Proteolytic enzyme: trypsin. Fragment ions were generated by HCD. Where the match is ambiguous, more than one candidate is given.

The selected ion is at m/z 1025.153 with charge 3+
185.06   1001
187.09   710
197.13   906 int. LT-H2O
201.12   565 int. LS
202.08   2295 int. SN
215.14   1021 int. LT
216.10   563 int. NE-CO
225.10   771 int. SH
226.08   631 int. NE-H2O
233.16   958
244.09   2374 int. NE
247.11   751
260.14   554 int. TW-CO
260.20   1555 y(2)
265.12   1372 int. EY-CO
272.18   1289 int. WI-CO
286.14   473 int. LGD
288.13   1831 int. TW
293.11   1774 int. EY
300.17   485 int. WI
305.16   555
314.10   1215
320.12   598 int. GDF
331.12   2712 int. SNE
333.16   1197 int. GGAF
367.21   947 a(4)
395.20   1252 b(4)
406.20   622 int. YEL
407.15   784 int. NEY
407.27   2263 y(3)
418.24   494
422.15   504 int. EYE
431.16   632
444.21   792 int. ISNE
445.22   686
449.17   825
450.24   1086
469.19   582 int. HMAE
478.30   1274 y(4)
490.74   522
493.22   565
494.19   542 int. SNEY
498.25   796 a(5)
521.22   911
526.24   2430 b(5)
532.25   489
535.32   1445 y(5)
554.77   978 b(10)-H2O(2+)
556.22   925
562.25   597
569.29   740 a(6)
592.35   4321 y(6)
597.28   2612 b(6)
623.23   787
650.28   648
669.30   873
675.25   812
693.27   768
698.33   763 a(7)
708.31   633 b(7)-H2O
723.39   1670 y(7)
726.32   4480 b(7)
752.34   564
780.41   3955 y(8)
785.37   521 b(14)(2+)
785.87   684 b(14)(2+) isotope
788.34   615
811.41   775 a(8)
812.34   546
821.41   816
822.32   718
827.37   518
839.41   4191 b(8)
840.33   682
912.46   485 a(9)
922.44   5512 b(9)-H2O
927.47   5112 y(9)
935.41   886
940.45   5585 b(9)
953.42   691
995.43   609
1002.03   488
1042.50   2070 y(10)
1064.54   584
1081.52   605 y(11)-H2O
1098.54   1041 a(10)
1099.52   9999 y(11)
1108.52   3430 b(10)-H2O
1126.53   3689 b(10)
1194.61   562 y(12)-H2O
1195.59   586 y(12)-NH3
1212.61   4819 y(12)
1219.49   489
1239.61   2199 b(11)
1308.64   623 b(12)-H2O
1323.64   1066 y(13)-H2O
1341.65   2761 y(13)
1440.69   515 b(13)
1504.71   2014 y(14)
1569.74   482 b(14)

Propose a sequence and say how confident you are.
{"GLSHMAELTWISNEYELGDFGMGGAFIK": "99%"}

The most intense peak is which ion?
m/z 1099.52 represents y(11), namely the last 11 residues (GDFGMGGAFIK), charge 1+.

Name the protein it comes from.
Sulfide-quinone reductase, putative (CT0117, Q8KG51), residues 198 to 225.